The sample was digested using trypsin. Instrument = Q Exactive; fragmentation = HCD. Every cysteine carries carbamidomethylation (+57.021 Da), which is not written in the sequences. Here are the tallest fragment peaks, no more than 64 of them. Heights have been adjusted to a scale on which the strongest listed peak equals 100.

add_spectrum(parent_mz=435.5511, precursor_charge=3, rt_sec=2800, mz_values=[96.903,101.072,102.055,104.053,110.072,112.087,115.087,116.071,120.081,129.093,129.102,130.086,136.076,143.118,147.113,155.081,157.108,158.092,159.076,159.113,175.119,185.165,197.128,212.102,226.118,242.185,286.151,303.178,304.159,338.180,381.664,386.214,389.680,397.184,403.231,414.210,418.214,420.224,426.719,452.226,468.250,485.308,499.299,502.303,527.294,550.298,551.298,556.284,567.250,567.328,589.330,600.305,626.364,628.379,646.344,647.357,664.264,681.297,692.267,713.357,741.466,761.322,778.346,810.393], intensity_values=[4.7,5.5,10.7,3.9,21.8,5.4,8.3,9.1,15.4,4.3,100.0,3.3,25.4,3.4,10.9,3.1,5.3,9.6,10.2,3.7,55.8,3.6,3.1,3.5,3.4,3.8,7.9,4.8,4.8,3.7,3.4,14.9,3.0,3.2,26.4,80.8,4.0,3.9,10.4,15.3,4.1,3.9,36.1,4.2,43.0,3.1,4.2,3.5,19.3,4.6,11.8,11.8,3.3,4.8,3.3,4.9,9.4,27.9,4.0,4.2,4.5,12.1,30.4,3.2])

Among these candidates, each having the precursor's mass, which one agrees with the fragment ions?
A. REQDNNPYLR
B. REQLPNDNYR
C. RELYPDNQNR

Which one? B, REQLPNDNYR.

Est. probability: 0.99
Ions assigned:
mz,ion
175.119,y1
338.180,y2
452.226,y3
567.250,y4
681.297,y5
778.346,y6
389.680,y6^2
286.151,b2
414.210,b3
527.294,b4
157.108,y1-H2O
158.092,y1-NH3
664.264,y5-NH3
761.322,y6-NH3
397.184,b3-NH3
386.214,a3
499.299,a4
212.102,int(PN)
101.072,imm Q
102.055,imm E
112.087,imm R-NH3
136.076,imm Y